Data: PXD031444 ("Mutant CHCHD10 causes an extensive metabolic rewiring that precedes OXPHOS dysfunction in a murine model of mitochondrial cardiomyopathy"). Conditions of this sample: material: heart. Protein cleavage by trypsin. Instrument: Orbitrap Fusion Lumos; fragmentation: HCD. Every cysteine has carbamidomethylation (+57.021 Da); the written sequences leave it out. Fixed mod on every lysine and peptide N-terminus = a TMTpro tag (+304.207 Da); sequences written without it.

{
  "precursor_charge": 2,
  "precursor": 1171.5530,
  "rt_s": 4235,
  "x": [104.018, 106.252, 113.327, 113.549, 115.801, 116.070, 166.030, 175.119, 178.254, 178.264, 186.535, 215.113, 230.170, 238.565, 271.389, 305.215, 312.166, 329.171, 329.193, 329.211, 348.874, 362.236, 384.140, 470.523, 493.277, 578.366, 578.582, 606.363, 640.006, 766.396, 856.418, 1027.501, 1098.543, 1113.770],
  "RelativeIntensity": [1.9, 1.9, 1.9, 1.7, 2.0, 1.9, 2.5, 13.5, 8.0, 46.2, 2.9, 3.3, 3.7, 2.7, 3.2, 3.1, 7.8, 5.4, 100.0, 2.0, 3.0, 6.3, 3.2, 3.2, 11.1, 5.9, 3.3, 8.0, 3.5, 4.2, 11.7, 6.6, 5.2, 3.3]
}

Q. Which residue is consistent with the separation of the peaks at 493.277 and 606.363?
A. The match is leucine or isoleucine (L/I): gap 113.086, residue mass 113.084.

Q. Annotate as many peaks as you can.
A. 175.119 (y1+ +R), 329.193 (y3+ +PG), 856.418 (y8+), 362.236 (b1+ +G), 493.277 (b2+ +M), 606.363 (b3+ +L), 766.396 (b4+ +C), 1027.501 (b7+ +GFG), 1098.543 (b8+ +A), 215.113 (y2-NH3+), 312.166 (y3-NH3+), 578.366 (a3+), 305.215 (whole tag)

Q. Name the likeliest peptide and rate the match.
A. GMLCGFGAVCEPSVEDPGR [99%]

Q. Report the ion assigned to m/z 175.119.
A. m/z: 175.119 | Ion: y1+ | Description: the last residue (R), charge 1+

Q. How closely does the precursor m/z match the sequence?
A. The error is +3.8 ppm relative to the theoretical m/z of 1171.5486.

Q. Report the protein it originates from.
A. Agrin (Agrn, A2ASQ1), residues 69 to 87.